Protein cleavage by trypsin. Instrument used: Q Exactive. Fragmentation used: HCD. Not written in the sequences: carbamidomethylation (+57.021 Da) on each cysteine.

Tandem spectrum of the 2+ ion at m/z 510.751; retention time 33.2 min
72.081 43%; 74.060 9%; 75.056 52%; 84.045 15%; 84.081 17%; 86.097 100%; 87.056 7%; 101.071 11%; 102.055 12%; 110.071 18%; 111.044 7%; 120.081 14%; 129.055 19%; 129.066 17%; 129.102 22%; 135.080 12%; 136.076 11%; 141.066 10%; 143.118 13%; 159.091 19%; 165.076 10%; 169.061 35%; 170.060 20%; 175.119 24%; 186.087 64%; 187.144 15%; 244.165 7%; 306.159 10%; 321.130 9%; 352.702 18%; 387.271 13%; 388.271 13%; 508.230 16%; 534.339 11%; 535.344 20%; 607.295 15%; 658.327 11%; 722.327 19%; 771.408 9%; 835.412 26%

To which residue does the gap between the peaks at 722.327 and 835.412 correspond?
The step is 113.085; leucine or isoleucine (L/I) has residue mass 113.084 and matches it.

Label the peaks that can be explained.
m/z 175.119: y1
m/z 508.230: y3
m/z 607.295: y4
m/z 722.327: y5
m/z 835.412: y6
m/z 186.087: b2
m/z 658.327: y5-64
m/z 771.408: y6-64
m/z 169.061: b2-17
m/z 72.081: imm. V
m/z 84.045: imm. Q-17
m/z 86.097: imm. L/I
m/z 101.071: imm. Q
m/z 159.091: imm. W

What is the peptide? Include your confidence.
#1 GQLDVWM[+15.9949]R - 95%

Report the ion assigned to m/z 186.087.
Assignment for m/z 186.087: b2, i.e. the first 2 residues (GQ), charge 1+.

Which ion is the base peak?
m/z 86.097 is identified as imm. L/I, representing the immonium ion of leucine or isoleucine.